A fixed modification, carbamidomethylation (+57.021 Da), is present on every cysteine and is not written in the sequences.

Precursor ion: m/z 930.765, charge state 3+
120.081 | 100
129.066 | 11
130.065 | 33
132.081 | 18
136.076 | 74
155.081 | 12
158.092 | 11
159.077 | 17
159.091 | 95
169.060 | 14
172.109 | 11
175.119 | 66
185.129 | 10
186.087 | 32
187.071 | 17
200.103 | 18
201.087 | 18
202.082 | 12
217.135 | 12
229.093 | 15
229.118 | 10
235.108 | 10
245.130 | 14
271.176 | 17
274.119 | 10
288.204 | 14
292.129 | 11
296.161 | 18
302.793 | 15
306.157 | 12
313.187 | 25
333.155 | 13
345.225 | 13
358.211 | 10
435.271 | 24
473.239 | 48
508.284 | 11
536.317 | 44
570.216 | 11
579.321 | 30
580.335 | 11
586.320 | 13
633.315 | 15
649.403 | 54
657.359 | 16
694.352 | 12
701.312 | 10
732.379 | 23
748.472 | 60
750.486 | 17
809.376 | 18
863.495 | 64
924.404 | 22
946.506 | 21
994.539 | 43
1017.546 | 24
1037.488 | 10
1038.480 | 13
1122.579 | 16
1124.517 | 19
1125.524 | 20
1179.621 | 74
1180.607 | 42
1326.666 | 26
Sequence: GENSAELANNYDWFGQMDVLTFLR (very strong, 99%)
Modifications: none
Intensity explained: 60%
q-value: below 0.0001
Source protein: Tyrosine--tRNA ligase (tyrS, B4EWL6)
Position in protein: 121-144
Taxon: Proteus mirabilis
Measured neutral mass: 2789.273 Da
Peak identities: 175.119 -> y1, 288.204 -> y2, 435.271 -> y3, 536.317 -> y4, 649.403 -> y5, 748.472 -> y6, 863.495 -> y7, 994.539 -> y8, 1122.579 -> y9, 1179.621 -> y10, 1326.666 -> y11, 187.071 -> b2, 701.312 -> b7, 158.092 -> y1-17, 271.176 -> y2-17, 169.060 -> b2-18, 570.216 -> b6-18, 159.077 -> a2, 185.129 -> int LA, 186.087 -> int AN, 201.087 -> int AE, 202.082 -> int NS, 229.093 -> int NN, 333.155 -> int FGQ, 120.081 -> immonium F, 136.076 -> immonium Y, 159.091 -> immonium W

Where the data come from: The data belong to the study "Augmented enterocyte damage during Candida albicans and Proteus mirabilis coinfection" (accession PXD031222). Species listed for the study: Candida albicans and Proteus mirabilis HI4320. Experimental condition: strain: HI4320; medium: KBM cell culture medium; treatment: none (unconditioned medium); time: 5 h. The digesting enzyme was trypsin. Mass spectrometer used: Q Exactive HF.